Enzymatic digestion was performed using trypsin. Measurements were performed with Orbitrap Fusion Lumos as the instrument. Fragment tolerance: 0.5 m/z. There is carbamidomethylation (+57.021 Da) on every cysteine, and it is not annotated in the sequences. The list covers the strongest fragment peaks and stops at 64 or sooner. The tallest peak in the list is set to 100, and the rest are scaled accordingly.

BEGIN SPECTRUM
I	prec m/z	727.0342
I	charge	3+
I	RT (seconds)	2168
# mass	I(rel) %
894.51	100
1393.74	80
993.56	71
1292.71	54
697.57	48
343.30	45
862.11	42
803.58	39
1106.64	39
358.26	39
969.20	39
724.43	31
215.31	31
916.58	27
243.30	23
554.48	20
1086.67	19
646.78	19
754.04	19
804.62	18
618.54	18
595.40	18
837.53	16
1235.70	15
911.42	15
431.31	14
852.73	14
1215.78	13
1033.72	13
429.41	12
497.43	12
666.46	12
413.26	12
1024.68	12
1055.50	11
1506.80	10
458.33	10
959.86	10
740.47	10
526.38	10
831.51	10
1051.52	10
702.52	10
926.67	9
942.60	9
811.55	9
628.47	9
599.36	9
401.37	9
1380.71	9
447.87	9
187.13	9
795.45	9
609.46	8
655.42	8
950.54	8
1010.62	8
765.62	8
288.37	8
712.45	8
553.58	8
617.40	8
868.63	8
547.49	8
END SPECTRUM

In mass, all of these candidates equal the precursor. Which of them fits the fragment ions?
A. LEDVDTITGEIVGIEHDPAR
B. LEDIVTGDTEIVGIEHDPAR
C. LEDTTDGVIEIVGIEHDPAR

Which one? A, LEDVDTITGEIVGIEHDPAR. Matched b and y ions per candidate: 26 for A, 18 for B and 19 for C.

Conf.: very high, 99%
What each peak is: y8 (894.51); y13 (1393.74); y9 (993.56); y12 (1292.71); y13 2+ (697.57); y3 (343.30); y16 2+ (862.11); y10 (1106.64); b3 (358.26); y18 2+ (969.20); y6 (724.43); a2 (215.31); a9 (916.58); b2 (243.30); y12 2+ or y18 3+ (646.78); y14 2+ (754.04); y11 2+ (618.54); y5 (595.40); y7 (837.53); y11 (1235.70); y17 2+ (911.42); b16-H2O 2+ (852.73); y19 2+ (1033.72); y19-H2O 2+ (1024.68); y14 (1506.80); y4 (458.33); y8 2+ (447.87); y15-H2O 2+ (795.45); y11-H2O 2+ (609.46); b6-H2O (655.42); y10 2+ (553.58)